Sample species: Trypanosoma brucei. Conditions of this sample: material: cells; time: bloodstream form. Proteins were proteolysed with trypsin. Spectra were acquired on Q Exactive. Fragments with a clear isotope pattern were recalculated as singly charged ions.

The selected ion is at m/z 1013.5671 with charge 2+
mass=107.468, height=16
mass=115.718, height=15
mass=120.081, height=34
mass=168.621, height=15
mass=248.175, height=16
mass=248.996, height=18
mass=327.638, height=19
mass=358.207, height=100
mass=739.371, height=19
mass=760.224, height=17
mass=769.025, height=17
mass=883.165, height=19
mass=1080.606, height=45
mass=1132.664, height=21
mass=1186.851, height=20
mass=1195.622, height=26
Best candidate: FLSSALLVDPLEAVNVPGGK
Estimated probability: 0.60
Measured neutral mass: 2025.120 Da
Labelled peaks:
358.21 → y4
1080.61 → y11
1195.62 → y12
120.08 → imm(F)